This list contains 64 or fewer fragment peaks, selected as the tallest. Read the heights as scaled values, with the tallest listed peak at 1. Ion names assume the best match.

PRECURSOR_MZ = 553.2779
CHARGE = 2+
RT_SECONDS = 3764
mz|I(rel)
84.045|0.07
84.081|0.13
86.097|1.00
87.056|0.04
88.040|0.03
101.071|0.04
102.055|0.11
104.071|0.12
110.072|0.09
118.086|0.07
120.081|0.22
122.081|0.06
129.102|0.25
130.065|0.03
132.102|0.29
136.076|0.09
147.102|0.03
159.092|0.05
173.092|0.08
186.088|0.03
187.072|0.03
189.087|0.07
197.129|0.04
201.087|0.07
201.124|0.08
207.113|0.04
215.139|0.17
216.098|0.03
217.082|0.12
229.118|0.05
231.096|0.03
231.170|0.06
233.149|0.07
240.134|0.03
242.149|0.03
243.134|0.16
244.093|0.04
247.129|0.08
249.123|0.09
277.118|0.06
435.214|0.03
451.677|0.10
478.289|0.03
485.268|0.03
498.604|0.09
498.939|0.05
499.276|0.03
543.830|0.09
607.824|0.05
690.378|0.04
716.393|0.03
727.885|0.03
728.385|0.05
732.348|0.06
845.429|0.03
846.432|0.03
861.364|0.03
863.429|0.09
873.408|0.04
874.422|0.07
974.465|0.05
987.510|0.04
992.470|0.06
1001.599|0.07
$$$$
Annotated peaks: y_1 +L (132.102), y_2 +D (247.129), y_4 +ST (435.214), y_7 +KNW (863.429), y_8 +E (992.470), b_2 +IE (243.134), b_4 +KN (485.268), b_8 (974.465), y_2-H2O (229.118), y_7-H2O (845.429), a_2 (215.139), Imm-E-H2O (84.045), Imm-K-NH3 (84.081), Imm-L/I (86.097), Imm-N (87.056), Imm-D (88.040), Imm-E (102.055), Imm-W (159.092), y_7-H2O 13C (846.432)
Possible peptides:
1. IEKNWSTDL - 0.99
Modified residues: none
Formula: C49H76N12O17
Monoisotopic mass: 1104.5451 Da
Mass error: -3.5 ppm
Source protein: TraB domain-containing protein (TRABD, Q9H4I3)
Residues: 304-312
Taxon: Homo sapiens

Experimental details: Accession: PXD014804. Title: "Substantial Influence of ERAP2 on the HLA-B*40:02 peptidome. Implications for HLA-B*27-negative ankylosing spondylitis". This sample is of Homo sapiens origin. Recorded for this sample: strain: HMy2.C1R transfected with HLA-B*40:02; material: B lymphoblastoid cells; extract: HLA class I-bound peptides (W6/32 immunoaffinity, acid elution). Note that the peptides were measured with no protease digestion. MS/MS on Q Exactive, fragmentation by HCD.